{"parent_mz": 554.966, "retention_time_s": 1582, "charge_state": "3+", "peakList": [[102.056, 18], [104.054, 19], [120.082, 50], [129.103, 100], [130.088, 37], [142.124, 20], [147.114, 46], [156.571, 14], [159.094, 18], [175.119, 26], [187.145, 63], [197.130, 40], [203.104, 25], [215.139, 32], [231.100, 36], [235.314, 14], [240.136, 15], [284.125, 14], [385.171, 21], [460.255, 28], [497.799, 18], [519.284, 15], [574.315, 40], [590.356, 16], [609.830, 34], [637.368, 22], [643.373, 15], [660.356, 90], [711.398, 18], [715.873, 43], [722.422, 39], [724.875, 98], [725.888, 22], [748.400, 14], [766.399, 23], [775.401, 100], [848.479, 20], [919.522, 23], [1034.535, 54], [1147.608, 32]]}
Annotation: y1+ 147.114; y5+ 519.284; y8++ 460.255; y9+ 1034.535; y10+ 1147.608; y10++ 574.315; y11++ 609.830; y12++ 660.356; y13++ 724.875; y14++ 775.401; b2+ 215.139; y1-H2O+ 129.103; y1-NH3+ 130.088; y13-H2O++ 715.873; y14-H2O++ 766.399; b2-H2O+ 197.130; a2+ 187.145; int(TE-CO) 203.104; int(TE) 231.100; E immonium 102.056; M immonium 104.054
Match: ITETAIDMLRSEGVK 99%
Bond coverage: 9 of 14
From protein: Ketoisovalerate oxidoreductase subunit VorB (DEACI_0621, A0A8S0Y1U5)
Organism: Acididesulfobacillus acetoxydans
Order not shown by the fragments: M8-R10, S11-V14

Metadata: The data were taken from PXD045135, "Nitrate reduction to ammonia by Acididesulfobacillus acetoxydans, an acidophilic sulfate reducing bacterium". The biological source of the sample is Acididesulfobacillus acetoxydans. Sample conditions: strain: DSM 29876; material: cells; medium: anoxic basal medium with glycerol and yeast extract; time: mid-exponential phase; treatment: nitrate as electron acceptor (20 mM nitrate). Proteins were proteolysed with trypsin. The measurements used Orbitrap Exploris 480 as the mass spectrometer and HCD for fragmentation.